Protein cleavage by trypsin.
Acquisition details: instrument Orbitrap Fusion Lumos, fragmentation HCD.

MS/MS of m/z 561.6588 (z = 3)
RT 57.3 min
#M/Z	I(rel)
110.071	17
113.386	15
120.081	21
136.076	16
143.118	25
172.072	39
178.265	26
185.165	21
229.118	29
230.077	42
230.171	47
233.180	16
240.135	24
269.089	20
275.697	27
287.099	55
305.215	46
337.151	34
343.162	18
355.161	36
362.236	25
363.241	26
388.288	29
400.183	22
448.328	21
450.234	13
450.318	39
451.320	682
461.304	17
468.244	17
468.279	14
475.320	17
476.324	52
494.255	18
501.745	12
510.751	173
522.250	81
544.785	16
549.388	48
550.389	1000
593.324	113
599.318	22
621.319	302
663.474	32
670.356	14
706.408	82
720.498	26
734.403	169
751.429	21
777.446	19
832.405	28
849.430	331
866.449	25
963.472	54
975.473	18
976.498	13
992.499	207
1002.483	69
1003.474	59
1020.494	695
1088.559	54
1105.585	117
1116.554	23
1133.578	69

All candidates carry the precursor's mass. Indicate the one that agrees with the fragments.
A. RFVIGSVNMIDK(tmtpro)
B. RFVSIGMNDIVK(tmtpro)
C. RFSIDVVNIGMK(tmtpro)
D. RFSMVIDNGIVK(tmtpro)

Choice D, RFSMVIDNGIVK(tmtpro).

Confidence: 99%
Ions assigned: 550.389 y2; 1020.494 b9; 451.320 y1; 849.430 b7; 621.319 b5; 992.499 a9; 510.751 b9²⁺; 734.403 b6; 1105.585 a10; 593.324 a5; 706.408 a6; 522.250 b4; 1002.483 b9-H2O; 1133.578 b10; 1003.474 b9-NH3; 287.099 internal-DNG; 963.472 b8; 305.215 intact tag; 230.077 internal-DN; 172.072 internal-NG; 663.474 y3; 229.118 internal-ID; 832.405 b7-NH3; 275.697 y2²⁺; 720.498 y4; 1116.554 b10-NH3; 400.183 internal-IDNG; 120.081 F immonium; 343.162 internal-IDN; 494.255 a4; 501.745 b9-H2O²⁺